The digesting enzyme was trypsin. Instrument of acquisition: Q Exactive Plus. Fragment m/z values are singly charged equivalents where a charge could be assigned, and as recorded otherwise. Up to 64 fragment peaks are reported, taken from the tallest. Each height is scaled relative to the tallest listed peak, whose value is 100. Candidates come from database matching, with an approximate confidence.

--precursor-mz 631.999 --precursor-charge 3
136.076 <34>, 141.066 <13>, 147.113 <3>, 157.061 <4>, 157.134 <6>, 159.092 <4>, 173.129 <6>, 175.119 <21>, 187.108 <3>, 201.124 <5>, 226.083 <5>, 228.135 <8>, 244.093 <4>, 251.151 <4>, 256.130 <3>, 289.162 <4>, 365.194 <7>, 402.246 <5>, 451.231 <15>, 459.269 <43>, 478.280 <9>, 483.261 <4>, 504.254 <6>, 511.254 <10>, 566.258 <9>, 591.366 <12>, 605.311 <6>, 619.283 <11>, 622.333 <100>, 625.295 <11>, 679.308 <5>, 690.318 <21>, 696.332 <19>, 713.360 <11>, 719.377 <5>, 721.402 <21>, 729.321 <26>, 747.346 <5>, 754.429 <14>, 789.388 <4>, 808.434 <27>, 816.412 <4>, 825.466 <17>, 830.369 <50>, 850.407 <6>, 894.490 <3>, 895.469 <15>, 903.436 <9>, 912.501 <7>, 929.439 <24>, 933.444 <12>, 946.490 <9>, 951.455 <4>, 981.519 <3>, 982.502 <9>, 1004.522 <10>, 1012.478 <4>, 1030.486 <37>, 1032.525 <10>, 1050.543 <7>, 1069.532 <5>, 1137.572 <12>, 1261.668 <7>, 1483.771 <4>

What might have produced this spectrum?
VQHLLYASSSSVYGLNR
Match probability: 0.99

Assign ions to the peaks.
immonium Y 136.076, y1+ 175.119, int. SV 187.108, b2+ 228.135, int. HL 251.151, y2+ 289.162, b3+ 365.194, y3+ 402.246, y4+ 459.269, b4+ 478.280, b5+ 591.366, y5-NH3+ 605.311, y5+ 622.333, y6+ 721.402, b6+ 754.429, y7+ 808.434, b7+ 825.466, b8-H2O+ 894.490, y8+ 895.469, b8+ 912.501, b9-H2O+ 981.519, y9+ 982.502, y10+ 1069.532